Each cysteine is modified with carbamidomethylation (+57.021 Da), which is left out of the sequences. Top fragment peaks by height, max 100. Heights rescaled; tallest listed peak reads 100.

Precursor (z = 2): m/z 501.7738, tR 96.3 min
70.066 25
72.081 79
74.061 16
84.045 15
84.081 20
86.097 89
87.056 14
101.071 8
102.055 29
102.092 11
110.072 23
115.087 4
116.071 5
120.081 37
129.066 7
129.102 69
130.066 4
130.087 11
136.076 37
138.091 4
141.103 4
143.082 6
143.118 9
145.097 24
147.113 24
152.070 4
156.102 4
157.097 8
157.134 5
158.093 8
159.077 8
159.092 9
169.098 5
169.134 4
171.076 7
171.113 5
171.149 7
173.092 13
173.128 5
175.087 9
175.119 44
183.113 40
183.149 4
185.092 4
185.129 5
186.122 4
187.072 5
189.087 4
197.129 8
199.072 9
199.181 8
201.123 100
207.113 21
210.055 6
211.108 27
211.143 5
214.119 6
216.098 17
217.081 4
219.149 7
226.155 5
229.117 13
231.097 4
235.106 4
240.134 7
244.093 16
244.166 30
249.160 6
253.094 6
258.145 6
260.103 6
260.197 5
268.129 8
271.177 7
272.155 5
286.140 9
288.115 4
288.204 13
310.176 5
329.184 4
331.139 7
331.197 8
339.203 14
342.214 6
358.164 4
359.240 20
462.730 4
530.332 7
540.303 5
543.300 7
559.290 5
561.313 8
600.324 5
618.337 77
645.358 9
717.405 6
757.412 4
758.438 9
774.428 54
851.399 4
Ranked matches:
#1 EVGVGW(ox)AIR	0.90
Molecular formula: C45H71N13O13
Mass error: +3.6 ppm
Share of listed intensity explained: 52%
Bonds covered: 7 of 8
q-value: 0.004
Taxon: Caenorhabditis elegans
Precursor neutral mass: 1001.533 Da
Residues whose order the peaks leave open: E1-V2
Explained peaks: 72.081: imm V, 84.045: imm E-18, 86.097: imm L/I, 102.055: a1, 129.102: int. VG-28, 157.097: int. VG, 157.134: int. AI-28, 158.093: y1-17, 159.092: imm W, 175.119: y1, 185.129: int. AI, 201.123: a2, 211.108: b2-18, 214.119: int. GVG, 229.117: b2, 258.145: a3, 260.103: int. GW(ox), 268.129: b3-18, 271.177: y2-17, 286.140: b3, 288.204: y2, 331.139: int. GW(ox)A, 342.214: y3-17, 359.240: y3, 543.300: y4-18, 561.313: y4, 618.337: y5, 717.405: y6, 774.428: y7

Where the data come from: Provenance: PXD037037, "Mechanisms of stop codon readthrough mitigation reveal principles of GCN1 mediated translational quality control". Organisms in this study: Caenorhabditis elegans and Homo sapiens. Cleaved with trypsin. MS instrument: Q Exactive HF | fragmentation: HCD.